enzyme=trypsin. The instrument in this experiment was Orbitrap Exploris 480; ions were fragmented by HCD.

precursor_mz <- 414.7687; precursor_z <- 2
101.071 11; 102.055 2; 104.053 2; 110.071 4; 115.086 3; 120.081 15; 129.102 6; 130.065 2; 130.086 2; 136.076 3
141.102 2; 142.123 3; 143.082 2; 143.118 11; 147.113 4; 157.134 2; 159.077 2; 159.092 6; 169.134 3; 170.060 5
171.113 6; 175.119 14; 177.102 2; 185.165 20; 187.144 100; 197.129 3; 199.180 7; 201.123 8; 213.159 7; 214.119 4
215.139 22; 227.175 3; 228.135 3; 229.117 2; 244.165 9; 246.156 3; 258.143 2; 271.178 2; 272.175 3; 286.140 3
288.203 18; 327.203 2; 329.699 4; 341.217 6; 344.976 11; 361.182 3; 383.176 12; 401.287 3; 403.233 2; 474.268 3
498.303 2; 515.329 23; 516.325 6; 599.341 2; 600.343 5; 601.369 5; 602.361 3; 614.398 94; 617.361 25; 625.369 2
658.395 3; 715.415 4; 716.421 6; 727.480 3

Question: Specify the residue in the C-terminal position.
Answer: R = arginine.

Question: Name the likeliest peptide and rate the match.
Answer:
1) TIVNLLR 0.98

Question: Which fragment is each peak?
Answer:
mz,ion
187.144,a2
614.398,y5
515.329,y4
215.139,b2
185.165,int. IV-28
288.203,y2
175.119,y1
199.180,int. LL-28
213.159,int. IV
341.217,int. NLL
214.119,int. VN
401.287,y3
727.480,y6
227.175,int. LL
197.129,b2-18
228.135,int. NL
498.303,y4-17
271.178,y2-17
327.203,int. IVN

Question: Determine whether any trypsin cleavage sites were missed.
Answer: Missed sites: 0.

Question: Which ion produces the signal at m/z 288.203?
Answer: It is y2 at m/z 288.203: the last 2 residues (LR), charge 1+.